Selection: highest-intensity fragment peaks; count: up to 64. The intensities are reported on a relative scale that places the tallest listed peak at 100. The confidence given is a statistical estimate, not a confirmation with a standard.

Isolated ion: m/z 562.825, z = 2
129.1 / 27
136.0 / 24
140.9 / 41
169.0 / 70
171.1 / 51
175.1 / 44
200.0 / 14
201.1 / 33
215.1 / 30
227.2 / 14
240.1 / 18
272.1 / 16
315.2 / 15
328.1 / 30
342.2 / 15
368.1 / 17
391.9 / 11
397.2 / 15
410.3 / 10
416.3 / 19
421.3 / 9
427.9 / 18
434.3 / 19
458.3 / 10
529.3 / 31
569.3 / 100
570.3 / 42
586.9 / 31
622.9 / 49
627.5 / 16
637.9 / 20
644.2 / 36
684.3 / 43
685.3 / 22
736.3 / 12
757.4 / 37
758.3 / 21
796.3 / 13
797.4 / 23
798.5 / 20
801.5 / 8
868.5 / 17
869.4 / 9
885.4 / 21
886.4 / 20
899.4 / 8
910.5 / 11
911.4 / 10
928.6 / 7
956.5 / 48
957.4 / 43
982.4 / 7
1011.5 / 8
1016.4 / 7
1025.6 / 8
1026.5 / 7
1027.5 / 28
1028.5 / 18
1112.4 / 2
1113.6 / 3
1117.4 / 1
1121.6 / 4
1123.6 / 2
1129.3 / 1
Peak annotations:
175.1	y1
416.3	y3
529.3	y4
644.2	y5
757.4	y6
885.4	y7
956.5	y8
1027.5	y9
169.0	b2
240.1	b3
368.1	b4
140.9	a2
758.3	y6 isotope
1028.5	y9 isotope
Best hit: PAAQLDLQLR, 99%
Mods: none
Bond coverage: 8 of 9
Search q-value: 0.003
From protein: Pyruvate carboxylase (pc.L, A0A974D4L2)
Location: 279-288
Organism: Xenopus laevis
Precursor neutral mass: 1123.635 Da
Specificity: one end was not made by the enzyme
Order not fixed by the main ion series: Q8-L9

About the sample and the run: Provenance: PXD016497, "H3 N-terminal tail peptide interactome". Sample species: Xenopus laevis. Recorded for this sample: material: egg extract; extract: biotinylated H3.3 N-terminal tail peptide pull-down, streptavidin beads. Cleaved with trypsin. The mass spectrometer used was Orbitrap Fusion, with HCD as the fragmentation method. Fragments were measured at unit resolution, so match them within 0.5 m/z.